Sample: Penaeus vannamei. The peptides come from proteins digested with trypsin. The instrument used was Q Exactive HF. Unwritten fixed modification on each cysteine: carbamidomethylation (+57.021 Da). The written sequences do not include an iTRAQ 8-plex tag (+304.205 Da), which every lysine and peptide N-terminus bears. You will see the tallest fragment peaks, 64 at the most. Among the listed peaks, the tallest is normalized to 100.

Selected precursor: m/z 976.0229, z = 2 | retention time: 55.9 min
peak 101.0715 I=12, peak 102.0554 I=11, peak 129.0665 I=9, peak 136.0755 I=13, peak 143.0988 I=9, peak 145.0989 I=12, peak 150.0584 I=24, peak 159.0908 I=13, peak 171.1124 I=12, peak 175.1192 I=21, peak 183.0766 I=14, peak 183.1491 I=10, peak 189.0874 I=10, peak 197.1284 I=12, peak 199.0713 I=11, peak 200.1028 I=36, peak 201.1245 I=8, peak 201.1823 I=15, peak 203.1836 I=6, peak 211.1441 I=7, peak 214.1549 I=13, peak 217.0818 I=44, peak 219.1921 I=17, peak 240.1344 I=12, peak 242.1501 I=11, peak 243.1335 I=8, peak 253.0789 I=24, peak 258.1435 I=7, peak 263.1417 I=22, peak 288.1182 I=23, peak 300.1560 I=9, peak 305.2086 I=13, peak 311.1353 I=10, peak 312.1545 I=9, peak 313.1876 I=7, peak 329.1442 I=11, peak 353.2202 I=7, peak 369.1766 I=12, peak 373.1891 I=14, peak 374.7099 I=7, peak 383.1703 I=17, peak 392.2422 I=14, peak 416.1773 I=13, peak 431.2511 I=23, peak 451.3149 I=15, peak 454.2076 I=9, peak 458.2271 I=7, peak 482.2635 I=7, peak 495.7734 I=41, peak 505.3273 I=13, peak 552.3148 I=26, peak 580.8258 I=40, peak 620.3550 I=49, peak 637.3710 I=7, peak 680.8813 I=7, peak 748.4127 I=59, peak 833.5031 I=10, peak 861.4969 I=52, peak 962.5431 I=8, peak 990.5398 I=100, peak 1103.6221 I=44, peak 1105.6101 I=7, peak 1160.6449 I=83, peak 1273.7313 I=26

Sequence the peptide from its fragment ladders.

The precursor at m/z 976.0229, charge 2+, has a neutral mass of 1950.031 Da.

b fragments, read from the N-terminus, starting with one proton (1.007):
b1 392.2422: +391.2349 = S with the terminal +304.21
b2 505.3273: +113.0851 = L/I
b3 620.3550: +115.0277 = D
b4 748.4127: +128.0577 = Q
b5 861.4969: +113.0842 = L/I
b6 990.5398: +129.0429 = E
b7 1103.6221: +113.0823 = L/I
b8 1160.6449: +57.0228 = G
b9 1273.7313: +113.0864 = L/I
The last b ion falls 659.30 short of MH+ minus water, which corresponds to a gap (residues unknown)

From these steps alone: SLDQLELGL[659.30]. Read L as L or I.

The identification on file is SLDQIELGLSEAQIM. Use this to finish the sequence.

659.30 = SEAQIM (calculated 659.295)
Peptide mass: 1950.029 Da (calculated).

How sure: 0.99
Annotated peaks:
y1: 150.0584
y2: 263.1417
b1: 392.2422
b2: 505.3273
b3: 620.3550
b4: 748.4127
b5: 861.4969
b6: 990.5398
b7: 1103.6221
b8: 1160.6449
b9: 1273.7313
y3-H2O: 373.1891
a5: 833.5031
a6: 962.5431
internal GLS-H2O: 240.1344
internal GLS: 258.1435
internal SEA: 288.1182
internal ELG: 300.1560
internal EAQ-H2O: 311.1353
internal AQI: 313.1876
internal EAQ: 329.1442
internal SEAQ: 416.1773
immonium Q: 101.0715
immonium E: 102.0554